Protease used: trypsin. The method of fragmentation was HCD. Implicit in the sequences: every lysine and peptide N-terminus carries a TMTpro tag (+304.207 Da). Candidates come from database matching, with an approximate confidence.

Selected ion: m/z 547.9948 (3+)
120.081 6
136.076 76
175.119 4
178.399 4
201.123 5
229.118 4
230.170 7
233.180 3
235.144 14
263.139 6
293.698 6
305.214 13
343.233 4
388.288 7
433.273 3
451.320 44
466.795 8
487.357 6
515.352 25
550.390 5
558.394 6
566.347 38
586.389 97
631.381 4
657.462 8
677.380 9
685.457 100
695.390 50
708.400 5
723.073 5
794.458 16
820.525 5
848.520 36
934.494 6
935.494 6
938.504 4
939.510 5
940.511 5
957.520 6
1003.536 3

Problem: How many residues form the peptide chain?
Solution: 9 amino acid residues.

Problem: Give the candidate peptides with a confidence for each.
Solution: PIAVYVEDK
Est. probability: 0.99
Could also be: nothing close

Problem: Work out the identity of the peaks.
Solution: b4 at 685.457 | b3 at 586.389 | Y immonium at 136.076 | y3 at 695.390 | y1 at 451.320 | y2 at 566.347 | b5 at 848.520 | b2 at 515.352 | y4 at 794.458 | internal-VY-CO at 235.144 | cleaved tag at 305.214 | y3-H2O at 677.380 | a4 at 657.462 | y5 at 957.520 | a3 at 558.394 | internal-VY at 263.139 | a2 at 487.357 | y5-H2O isotope at 940.511 | a5 at 820.525 | internal-VE-CO at 201.123 | y5-H2O at 939.510 | internal-VE at 229.118

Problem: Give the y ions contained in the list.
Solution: y1, y2, y3, y4 and y5.

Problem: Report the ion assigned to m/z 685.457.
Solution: The ion at m/z 685.457 is b4, corresponding to the first 4 residues (PIAV), charge 1+.